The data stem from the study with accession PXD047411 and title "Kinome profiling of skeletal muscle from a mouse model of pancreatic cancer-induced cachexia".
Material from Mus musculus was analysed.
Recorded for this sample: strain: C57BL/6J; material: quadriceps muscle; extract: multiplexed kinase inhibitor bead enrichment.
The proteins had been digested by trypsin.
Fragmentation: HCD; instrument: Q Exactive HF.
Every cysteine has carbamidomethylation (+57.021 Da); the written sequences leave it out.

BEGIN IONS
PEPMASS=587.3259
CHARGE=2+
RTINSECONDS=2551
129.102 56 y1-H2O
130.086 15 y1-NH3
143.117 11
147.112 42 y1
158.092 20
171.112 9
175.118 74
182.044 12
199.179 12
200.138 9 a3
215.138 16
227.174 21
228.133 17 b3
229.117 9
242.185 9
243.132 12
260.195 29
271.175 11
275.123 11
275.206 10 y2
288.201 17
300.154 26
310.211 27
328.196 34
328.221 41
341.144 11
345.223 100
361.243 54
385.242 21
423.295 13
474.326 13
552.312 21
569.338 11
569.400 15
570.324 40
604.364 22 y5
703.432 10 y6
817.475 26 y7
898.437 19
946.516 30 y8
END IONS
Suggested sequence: AGVENVSELKK
Assignment confidence: 0.99
Runners-up: none
Mass error: -2.4 ppm
Bonds covered: 6 of 10
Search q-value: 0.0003
Neutral mass: 1172.637 Da
Order not fixed by the main ion series: A1-V3, S7-L9